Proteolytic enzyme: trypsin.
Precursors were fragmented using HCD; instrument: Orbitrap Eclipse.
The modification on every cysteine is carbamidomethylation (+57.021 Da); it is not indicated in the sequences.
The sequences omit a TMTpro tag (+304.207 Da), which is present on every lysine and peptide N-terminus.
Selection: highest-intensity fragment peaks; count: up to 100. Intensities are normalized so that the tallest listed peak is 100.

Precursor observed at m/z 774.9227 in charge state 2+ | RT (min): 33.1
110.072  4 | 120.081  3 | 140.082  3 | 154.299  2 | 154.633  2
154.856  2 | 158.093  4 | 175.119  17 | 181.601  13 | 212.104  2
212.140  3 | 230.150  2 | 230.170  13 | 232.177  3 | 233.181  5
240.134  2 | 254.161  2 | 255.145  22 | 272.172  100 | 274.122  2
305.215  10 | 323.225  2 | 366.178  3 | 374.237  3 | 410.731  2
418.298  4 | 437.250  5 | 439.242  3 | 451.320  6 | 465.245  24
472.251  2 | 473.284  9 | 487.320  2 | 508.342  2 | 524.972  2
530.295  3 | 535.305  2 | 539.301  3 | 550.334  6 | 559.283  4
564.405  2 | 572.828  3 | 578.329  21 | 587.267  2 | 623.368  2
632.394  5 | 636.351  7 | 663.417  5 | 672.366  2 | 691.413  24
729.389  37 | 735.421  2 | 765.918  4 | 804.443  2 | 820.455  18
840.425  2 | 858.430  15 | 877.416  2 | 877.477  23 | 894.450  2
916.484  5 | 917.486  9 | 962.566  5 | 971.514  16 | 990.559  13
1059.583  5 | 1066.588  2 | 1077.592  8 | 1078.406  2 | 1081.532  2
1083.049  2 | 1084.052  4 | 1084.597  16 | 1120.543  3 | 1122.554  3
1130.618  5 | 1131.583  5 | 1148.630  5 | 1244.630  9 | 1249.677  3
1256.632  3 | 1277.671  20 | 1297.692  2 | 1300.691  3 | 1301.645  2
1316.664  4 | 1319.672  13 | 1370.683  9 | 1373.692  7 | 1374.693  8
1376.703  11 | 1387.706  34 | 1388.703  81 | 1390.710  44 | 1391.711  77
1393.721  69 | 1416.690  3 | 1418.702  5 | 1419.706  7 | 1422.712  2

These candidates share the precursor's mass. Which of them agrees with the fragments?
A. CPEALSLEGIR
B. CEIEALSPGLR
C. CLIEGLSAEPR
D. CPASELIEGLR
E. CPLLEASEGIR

C

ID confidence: very strong, 99%
Fragment matches: 158.093 = y1-NH3; 175.119 = y1; 254.161 = y2-H2O; 255.145 = y2-NH3; 272.172 = y2; 305.215 = cleaved tag; 437.250 = a1; 465.245 = b1; 472.251 = y4; 550.334 = a2; 559.283 = y5; 578.329 = b2; 663.417 = a3; 672.366 = y6; 691.413 = b3; 729.389 = y7; 765.918 = precursor-H2O^2; 820.455 = b4; 840.425 = y8-H2O; 858.430 = y8; 877.477 = b5; 962.566 = a6; 971.514 = y9; 990.559 = b6; 1059.583 = b7-H2O; 1066.588 = y10-H2O; 1077.592 = b7; 1084.597 = y10; 1130.618 = b8-H2O; 1148.630 = b8; 1249.677 = a9; 1277.671 = b9